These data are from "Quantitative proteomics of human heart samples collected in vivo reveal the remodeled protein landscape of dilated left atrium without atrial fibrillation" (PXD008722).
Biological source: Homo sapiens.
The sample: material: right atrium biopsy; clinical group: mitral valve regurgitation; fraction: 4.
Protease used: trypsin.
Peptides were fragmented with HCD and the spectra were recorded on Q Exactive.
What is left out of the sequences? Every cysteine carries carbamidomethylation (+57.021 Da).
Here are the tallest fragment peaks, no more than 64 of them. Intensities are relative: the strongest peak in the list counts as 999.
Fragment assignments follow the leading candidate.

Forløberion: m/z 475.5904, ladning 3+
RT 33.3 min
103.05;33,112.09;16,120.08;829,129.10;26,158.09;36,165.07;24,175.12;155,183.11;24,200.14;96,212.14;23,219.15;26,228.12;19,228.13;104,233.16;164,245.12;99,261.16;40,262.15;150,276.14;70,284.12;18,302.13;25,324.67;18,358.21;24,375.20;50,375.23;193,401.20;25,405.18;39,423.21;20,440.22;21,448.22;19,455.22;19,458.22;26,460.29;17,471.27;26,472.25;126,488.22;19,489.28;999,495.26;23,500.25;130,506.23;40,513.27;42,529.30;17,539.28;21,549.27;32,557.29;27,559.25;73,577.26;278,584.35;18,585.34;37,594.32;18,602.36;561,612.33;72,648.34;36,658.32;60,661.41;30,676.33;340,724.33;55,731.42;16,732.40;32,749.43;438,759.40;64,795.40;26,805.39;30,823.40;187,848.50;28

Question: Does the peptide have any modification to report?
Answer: Yes, this peptide has oxidation on M1.

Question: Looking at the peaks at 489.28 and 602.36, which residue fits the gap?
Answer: A difference of 113.08 is observed; it matches leucine or isoleucine (L/I), residue mass 113.08.

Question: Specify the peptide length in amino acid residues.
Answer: Number of residues: 12.

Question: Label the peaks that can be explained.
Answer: 175.12 = y_1; 262.15 = y_2; 375.23 = y_3; 489.28 = y_4; 602.36 = y_5; 749.43 = y_6; 848.50 = y_7; 276.14 = b_2; 405.18 = b_3; 506.23 = b_4; 577.26 = b_5; 676.33 = b_6; 823.40 = b_7; 158.09 = y_1-NH3; 245.12 = y_2-NH3; 358.21 = y_3-NH3; 471.27 = y_4-H2O; 472.25 = y_4-NH3; 584.35 = y_5-H2O; 585.34 = y_5-NH3; 731.42 = y_6-H2O; 732.40 = y_6-NH3; 212.14 = b_2-CH4SO; 488.22 = b_4-H2O; 513.27 = b_5-CH4SO; 559.25 = b_5-H2O; 612.33 = b_6-CH4SO; 658.32 = b_6-H2O; 759.40 = b_7-CH4SO; 805.39 = b_7-H2O; 549.27 = a_5; 648.34 = a_6; 795.40 = a_7; 200.14 = int. IN-CO; 228.13 = int. IN; 233.16 = int. FI-CO; 261.16 = int. FI; 284.12 = int. ETA-H2O; 302.13 = int. ETA; 375.20 = int. FIN; 401.20 = int. ETAV; 112.09 = imm R-NH3; 120.08 = imm F

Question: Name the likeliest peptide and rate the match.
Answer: M(ox)KETAVFINISR
Chance of being right: 99%
Other candidates: -